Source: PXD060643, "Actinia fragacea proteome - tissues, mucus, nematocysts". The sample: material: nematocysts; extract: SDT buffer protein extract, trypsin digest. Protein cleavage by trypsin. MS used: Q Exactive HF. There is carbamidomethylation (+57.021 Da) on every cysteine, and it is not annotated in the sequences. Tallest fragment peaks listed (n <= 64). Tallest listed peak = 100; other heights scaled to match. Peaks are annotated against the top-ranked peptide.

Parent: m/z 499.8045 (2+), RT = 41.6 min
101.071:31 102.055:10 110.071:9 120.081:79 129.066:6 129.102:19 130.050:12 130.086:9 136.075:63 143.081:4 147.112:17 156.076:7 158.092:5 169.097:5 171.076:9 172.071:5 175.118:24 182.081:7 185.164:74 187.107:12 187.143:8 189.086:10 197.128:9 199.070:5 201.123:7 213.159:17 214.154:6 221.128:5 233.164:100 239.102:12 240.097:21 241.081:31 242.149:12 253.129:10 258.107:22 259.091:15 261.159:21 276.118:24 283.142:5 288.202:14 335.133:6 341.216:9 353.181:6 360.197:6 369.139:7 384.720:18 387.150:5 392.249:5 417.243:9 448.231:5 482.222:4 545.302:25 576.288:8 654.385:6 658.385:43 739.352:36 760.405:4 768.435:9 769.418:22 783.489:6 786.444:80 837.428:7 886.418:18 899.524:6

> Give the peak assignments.
175.12 y1; 288.20 y2; 417.24 y3; 545.30 y4; 658.39 y5; 786.44 y6; 899.52 y7; 213.16 b2; 341.22 b3; 158.09 y1-NH3; 768.44 y6-H2O; 769.42 y6-NH3; 384.72 y6-H2O^2; 185.16 a2; 101.07 imm(Q); 102.06 imm(E)

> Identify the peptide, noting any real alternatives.
VIQLQELR (prob. 99%)